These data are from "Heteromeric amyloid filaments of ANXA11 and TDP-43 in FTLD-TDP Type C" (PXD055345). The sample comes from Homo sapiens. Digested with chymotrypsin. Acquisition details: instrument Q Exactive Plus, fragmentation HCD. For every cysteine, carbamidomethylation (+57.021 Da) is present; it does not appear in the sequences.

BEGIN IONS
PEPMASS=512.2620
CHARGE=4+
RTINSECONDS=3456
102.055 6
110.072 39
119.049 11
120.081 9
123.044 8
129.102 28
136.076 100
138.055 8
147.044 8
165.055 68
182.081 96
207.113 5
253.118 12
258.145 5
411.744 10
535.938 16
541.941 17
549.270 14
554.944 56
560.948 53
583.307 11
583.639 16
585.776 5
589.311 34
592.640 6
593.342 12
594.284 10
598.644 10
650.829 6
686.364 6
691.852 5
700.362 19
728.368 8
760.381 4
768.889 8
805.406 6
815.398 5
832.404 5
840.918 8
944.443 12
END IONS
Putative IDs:
- QDRISGASEKDIVHSGLAY, probability 99%
PTMs: none
Calculated monoisotopic mass: 2045.0178 Da
Precursor error: +0.5 ppm
Bonds covered: 11 of 18
Protein match: Glutamate dehydrogenase 1, mitochondrial (GLUD1, P00367)
Position in protein: 494-512
Taxon: Homo sapiens
Precursor neutral mass: 2045.019 Da
Residues whose order the peaks leave open: Q1-A7, K10-D11
Peak assignments:
136.076	immonium Y
182.081	y(1)+
560.948	b(16)+++
110.072	immonium H
700.362	b(13)++
541.941	b(15)+++
253.118	y(2)+
944.443	b(9)+
598.644	b(17)+++
594.284	b(11)++
768.889	b(14)++
728.368	b(7)+
840.918	b(16)++
650.829	b(12)++
102.055	immonium E
691.852	b(13)-NH3++
815.398	b(8)+
258.145	internal EK
585.776	b(11)-NH3++
832.404	b(16)-NH3++
760.381	b(14)-NH3++